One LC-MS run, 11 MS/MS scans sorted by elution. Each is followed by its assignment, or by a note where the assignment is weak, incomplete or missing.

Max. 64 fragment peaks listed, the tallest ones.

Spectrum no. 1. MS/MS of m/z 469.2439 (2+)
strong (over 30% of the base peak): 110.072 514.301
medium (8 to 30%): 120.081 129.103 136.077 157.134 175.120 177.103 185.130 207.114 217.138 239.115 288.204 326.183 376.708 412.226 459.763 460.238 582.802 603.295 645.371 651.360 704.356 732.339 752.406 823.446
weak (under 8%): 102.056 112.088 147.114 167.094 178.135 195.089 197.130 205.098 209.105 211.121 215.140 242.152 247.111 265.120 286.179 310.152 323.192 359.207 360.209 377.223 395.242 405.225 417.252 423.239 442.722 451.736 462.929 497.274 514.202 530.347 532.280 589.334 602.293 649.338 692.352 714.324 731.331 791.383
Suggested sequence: EYDLRGGK - probable, 90%
Identified fragments: 460.24 [p-H2O++]; 136.08 [Y immonium]; 129.10 [y1-H2O]; 645.37 [y6]; 265.12 [a2]; 102.06 [a1]; 323.19 [y6++]; 791.38 [b7]; 530.35 [y5]; 417.25 [y4]; 147.11 [y1]; 112.09 [R-NH3 immonium]
Probable second peptide in the scan: LATHPELR, 2+, precursor 468.77. Ions: 175.12 [y1]; 185.13 [b2]; 286.18 [b3]; 288.20 [y2]; 423.24 [b4]; 514.30 [y4]; 649.34 [b6]; 651.36 [y5]; 823.45 [y7]

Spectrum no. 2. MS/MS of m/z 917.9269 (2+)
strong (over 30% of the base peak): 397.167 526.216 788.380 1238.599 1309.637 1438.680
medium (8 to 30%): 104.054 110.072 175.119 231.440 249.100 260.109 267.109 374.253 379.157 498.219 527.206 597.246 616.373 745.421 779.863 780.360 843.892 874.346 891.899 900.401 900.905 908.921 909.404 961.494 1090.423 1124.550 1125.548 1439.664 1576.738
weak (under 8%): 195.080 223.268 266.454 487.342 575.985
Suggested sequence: MQHEANYTDEELAKR - secure, 99%
Identified fragments: 788.38 [y13++]; 1309.64 [y11]; 397.17 [b3]; 1438.68 [y12]; 1238.60 [y10]; 526.22 [b4]; 110.07 [H immonium]; 267.11 [int(HE)]; 909.40 [p-NH3++]; 745.42 [y6]; 1125.55 [y9 isotope]; 1124.55 [y9]; 597.25 [b5]; 175.12 [y1]; 961.49 [y8]; 780.36 [y13-NH3++ isotope]; 379.16 [b3-H2O]; 616.37 [y5]; 843.89 [y14-NH3++]; 104.05 [M immonium]; 1090.42 [b9]; 779.86 [y13-NH3++]; 249.10 [int(HE-H2O)]; 874.35 [b7]; 908.92 [p-H2O++]; 374.25 [y3]; 260.11 [b2]; 487.34 [y4]

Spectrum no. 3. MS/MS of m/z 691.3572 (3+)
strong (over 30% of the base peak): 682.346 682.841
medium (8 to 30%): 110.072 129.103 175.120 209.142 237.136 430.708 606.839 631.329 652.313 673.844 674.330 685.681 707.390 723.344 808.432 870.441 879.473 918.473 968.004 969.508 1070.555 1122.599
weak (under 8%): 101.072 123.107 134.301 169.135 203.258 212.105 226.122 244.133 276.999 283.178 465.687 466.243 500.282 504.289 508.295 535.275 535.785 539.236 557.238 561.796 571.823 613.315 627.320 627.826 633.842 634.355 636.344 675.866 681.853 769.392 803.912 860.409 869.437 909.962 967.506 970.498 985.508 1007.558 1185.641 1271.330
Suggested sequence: HVLVRHEQAAAHAADGYAR - probable, 90%
Identified fragments: 918.47 [y17++]; 110.07 [H immonium]; 175.12 [y1]; 968.00 [y18++]; 430.71 [y8++]; 723.34 [y7]; 685.68 [p-NH3+++]; 209.14 [a2]; 606.84 [b11++]; 237.14 [b2]; 652.31 [y6]; 466.24 [y4]; 860.41 [y8]; 803.91 [b15++]; 101.07 [Q immonium]; 500.28 [b8++]; 909.96 [y17-NH3++]
Probable second peptide in the scan: QMDKATAQGYLR, 2+, precursor 691.36. Ions: 508.30 [y4]; 707.39 [y6]; 808.43 [y7]; 879.47 [y8]; 1122.60 [y10]

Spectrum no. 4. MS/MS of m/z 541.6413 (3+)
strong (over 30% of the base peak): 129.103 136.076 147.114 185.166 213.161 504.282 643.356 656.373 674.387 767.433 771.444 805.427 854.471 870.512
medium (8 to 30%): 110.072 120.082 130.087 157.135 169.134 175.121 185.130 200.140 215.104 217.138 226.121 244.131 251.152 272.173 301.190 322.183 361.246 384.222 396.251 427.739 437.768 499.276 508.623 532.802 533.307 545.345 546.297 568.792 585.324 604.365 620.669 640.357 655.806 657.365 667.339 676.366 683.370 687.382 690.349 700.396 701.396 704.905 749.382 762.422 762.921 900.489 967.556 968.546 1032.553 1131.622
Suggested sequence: VDKELALSYDKTLK - secure, 99%
Identified fragments: 129.10 [y1-H2O]; 854.47 [y7]; 767.43 [y6]; 656.37 [b6]; 136.08 [Y immonium]; 147.11 [y1]; 427.74 [y7++]; 130.09 [y1-NH3]; 604.37 [y5]; 384.22 [y6++]; 361.25 [y3]; 704.91 [y12++]; 762.92 [y13++ isotope]; 762.42 [y13++]; 967.56 [y8]; 585.32 [b5]; 215.10 [b2]
Probable second peptide in the scan: LHNKVNLMEELRK, 3+, precursor 541.97. Ions: 251.15 [b2]; 545.35 [y4]; 674.39 [y5]; 805.43 [y6]; 1032.55 [y8]; 1131.62 [y9]

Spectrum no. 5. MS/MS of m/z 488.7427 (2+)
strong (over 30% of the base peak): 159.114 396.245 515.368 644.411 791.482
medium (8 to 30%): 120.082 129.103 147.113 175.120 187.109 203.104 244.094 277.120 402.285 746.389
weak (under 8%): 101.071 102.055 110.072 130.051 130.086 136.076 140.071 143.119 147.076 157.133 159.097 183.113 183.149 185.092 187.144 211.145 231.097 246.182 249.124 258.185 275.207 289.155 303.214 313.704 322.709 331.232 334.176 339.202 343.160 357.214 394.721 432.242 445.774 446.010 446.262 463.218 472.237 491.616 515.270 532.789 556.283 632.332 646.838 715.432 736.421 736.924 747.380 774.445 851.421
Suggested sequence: TENWDAIK - probable, 90%
Identified fragments: 129.10 [y1-H2O]; 746.39 [y6]; 203.10 [a2]; 147.11 [y1]; 632.33 [y5]; 231.10 [b2]; 130.09 [y1-NH3]; 102.06 [E immonium]; 331.23 [y3]; 446.26 [y4]
Probable second peptide in the scan: SVFEIVKR, 2+, precursor 489.29. Ions: 175.12 [y1]; 187.11 [b2]; 303.21 [y2]; 334.18 [b3]; 402.29 [y3]; 463.22 [b4]; 515.37 [y4]; 644.41 [y5]; 791.48 [y6]

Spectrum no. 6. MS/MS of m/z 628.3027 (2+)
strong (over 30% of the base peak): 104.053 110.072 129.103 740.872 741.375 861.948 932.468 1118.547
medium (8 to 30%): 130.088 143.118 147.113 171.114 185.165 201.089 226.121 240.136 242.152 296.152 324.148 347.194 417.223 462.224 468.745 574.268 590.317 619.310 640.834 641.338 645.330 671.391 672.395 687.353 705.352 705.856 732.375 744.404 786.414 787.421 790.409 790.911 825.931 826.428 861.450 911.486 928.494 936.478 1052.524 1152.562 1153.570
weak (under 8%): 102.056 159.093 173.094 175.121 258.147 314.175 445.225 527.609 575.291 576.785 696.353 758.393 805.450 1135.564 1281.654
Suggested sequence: HWGMVIDQNR - probable, 90%
Identified fragments: 932.47 [y8]; 110.07 [H immonium]; 1118.55 [y9]; 104.05 [M immonium]; 296.15 [a2]; 324.15 [b2]; 417.22 [y3]; 744.40 [y6]; 645.33 [y5]; 175.12 [y1]; 159.09 [W immonium]

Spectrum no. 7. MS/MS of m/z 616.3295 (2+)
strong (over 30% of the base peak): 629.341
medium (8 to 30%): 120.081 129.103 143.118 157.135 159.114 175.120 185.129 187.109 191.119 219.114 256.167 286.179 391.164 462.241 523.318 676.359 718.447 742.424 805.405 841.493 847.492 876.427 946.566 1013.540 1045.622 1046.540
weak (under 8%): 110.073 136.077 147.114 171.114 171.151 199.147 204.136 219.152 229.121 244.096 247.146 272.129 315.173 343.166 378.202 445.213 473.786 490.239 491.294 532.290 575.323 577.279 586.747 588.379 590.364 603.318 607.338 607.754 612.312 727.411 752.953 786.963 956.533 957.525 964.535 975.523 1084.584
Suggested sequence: FAGDVLPASAAGR - secure, 99%
Identified fragments: 629.34 [y7]; 742.42 [y8]; 1013.54 [y11]; 120.08 [F immonium]; 191.12 [a2]; 391.16 [b4]; 841.49 [y9]; 219.11 [b2]; 175.12 [y1]; 462.24 [a5]; 490.24 [b5]; 315.17 [y7++]; 343.17 [int(AGDV)]; 956.53 [y10]; 532.29 [y6]; 244.10 [int(AGD)]; 603.32 [b6]; 575.32 [a6]; 1084.58 [y12]; 612.31 [y7-NH3]
Probable second peptide in the scan: ALAVAEVNAGMGK, 2+, precursor 615.83. Ions: 147.11 [y1]; 185.13 [b2]; 204.14 [y2]; 256.17 [b3]; 577.28 [y6]; 876.43 [y9]; 1046.54 [y11]

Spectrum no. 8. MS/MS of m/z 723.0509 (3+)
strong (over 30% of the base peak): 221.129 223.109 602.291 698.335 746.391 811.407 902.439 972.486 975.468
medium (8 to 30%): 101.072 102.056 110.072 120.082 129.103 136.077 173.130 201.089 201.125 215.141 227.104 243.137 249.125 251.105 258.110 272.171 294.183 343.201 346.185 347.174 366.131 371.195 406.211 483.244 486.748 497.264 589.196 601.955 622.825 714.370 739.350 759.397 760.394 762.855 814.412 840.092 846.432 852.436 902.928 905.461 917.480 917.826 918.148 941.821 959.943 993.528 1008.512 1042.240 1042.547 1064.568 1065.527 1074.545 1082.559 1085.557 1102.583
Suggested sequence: HPYTQALLSAIPEPQVSGMK - probable, 90%
Identified fragments: 972.49 [y9]; 746.39 [y7]; 698.34 [b6]; 811.41 [b7]; 129.10 [y1-H2O]; 1082.56 [b10]; 136.08 [Y immonium]; 497.26 [b9-H2O++]; 406.21 [b7++]; 993.53 [b9-H2O]; 110.07 [H immonium]; 1064.57 [b10-H2O]; 1065.53 [b10-NH3]; 1085.56 [y10]; 486.75 [y9++]; 101.07 [Q immonium]; 102.06 [E immonium]

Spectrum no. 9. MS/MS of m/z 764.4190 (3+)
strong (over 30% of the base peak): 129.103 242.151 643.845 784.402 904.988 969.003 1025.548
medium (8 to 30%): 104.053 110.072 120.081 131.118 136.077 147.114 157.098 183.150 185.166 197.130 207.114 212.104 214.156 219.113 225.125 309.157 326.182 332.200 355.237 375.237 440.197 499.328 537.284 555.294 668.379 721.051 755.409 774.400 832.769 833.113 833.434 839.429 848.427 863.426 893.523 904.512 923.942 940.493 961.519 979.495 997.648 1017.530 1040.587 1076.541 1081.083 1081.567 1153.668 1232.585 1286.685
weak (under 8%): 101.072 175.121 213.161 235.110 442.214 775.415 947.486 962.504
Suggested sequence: LQLGALQPTRDFNFVTDTVR - probable, 90%
Identified fragments: 1025.55 [y18++]; 969.00 [y17++]; 242.15 [b2]; 784.40 [y13++]; 214.16 [a2]; 120.08 [F immonium]; 225.13 [b2-NH3]; 848.43 [y14++]; 940.49 [y16++]; 375.24 [y3]; 839.43 [y14-H2O++]; 355.24 [b3]; 101.07 [Q immonium]; 175.12 [y1]

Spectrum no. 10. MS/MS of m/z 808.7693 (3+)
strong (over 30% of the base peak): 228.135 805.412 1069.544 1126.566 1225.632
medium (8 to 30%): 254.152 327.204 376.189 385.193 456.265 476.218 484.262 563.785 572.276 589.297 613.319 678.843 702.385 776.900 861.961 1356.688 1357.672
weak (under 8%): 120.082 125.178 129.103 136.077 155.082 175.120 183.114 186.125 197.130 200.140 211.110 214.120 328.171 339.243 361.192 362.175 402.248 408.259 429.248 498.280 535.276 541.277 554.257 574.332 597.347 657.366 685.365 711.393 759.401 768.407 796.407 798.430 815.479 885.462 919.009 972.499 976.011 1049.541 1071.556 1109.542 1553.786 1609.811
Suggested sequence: INVFDILGPVMVGPSSSHTAGAVR - secure, 99%
Identified fragments: 1126.57 [y12]; 228.14 [b2]; 1069.54 [y11]; 805.41 [y17++]; 1225.63 [y13]; 776.90 [y16++]; 327.20 [b3]; 861.96 [y18++]; 563.79 [y12++]; 678.84 [y14++]; 1356.69 [y14]; 589.30 [b5]; 484.26 [int(PVMVG)]; 613.32 [y13++]; 702.39 [b6]; 254.15 [int(GPV)]; 376.19 [int(FDI)]; 385.19 [int(GPVM)]; 572.28 [b5-NH3]; 476.22 [int(NVFD)]; 456.27 [b4-H2O]; 362.18 [int(VFD)]; 328.17 [int(PVM)]; 1609.81 [y17]; 197.13 [int(PV)]; 798.43 [y8]; 214.12 [int(NV)]; 815.48 [b7]; 1049.54 [y21++]; 796.41 [y17-H2O++]; 685.37 [b6-NH3]; 175.12 [y1]; 885.46 [y9]; 711.39 [y7]; 535.28 [y11++]; 361.19 [int(NVF)]; 211.11 [b2-NH3]; 155.08 [int(GP)]; 972.50 [y10]; 120.08 [F immonium]; 574.33 [y6]; 200.14 [a2]; 402.25 [y4]; 976.01 [y20++]; 1109.54 [y12-NH3]; 186.13 [int(NV-CO)]

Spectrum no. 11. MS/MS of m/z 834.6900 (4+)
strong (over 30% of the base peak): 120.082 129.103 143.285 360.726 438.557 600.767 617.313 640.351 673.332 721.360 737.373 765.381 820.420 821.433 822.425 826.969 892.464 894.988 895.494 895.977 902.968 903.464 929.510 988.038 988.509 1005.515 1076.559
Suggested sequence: EM(ox)VKGDLAEALKGADIFIGVSVANAVTQDMVK - uncertain, 60%
Identified fragments: 120.08 [F immonium]; 721.36 [y6]; 129.10 [y1-H2O]; 903.46 [b17++ isotope]; 1005.52 [y9]; 820.42 [y7]; 1076.56 [y10]; 988.04 [b19++]; 902.97 [b17++]

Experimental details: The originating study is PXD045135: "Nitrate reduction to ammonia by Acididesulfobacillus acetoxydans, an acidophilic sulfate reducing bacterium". The material is from Acididesulfobacillus acetoxydans. The digestion used trypsin. Spectra from Orbitrap Exploris 480, fragmentation method HCD.